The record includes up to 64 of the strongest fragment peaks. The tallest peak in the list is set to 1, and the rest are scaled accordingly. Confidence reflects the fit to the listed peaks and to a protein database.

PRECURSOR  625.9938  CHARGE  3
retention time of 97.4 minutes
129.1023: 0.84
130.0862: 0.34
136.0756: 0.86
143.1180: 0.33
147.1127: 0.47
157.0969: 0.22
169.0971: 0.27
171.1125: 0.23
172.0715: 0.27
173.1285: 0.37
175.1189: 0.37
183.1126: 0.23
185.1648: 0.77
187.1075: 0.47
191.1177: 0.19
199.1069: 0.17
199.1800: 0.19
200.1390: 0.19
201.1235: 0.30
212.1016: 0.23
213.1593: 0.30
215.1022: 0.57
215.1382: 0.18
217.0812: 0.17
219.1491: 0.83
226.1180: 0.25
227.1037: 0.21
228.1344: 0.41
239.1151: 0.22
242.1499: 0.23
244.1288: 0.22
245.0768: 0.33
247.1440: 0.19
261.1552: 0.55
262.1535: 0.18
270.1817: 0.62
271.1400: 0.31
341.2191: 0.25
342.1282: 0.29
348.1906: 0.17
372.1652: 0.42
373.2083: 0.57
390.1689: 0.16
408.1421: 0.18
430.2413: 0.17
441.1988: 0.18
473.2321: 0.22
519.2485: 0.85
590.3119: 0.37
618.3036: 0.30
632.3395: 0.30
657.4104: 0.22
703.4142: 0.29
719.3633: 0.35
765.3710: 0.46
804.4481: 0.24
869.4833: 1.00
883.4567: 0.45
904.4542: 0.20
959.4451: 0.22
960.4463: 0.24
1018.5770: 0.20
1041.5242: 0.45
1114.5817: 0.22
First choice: VDEYITHTLTLSEINK, probability 0.90
PTMs: none | Elemental formula: C83H134N20O29 | Calculated mass: 1874.9626 Da | Explained intensity: 26% | Bonds covered: 7 of 15 | Precursor neutral mass: 1874.960 Da
Interpreted peaks:
imm Y: 136.0756
y1-H2O: 129.1023
b2: 215.1022
y2: 261.1552
a2: 187.1075
y1: 147.1127
y5: 590.3119
y1-NH3: 130.0862
b8 13C: 960.4463
y7: 804.4481
b8: 959.4451
y2-NH3: 244.1288
y9: 1018.5770
int. DEY: 408.1421

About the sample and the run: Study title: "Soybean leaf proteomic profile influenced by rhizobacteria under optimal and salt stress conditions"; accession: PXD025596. The sample analysed here came from Glycine max. Sample details: material: leaf; setting: growth chamber, vermiculite; time: 28 days after planting. Proteins were proteolysed with trypsin. The data come from Q Exactive HF.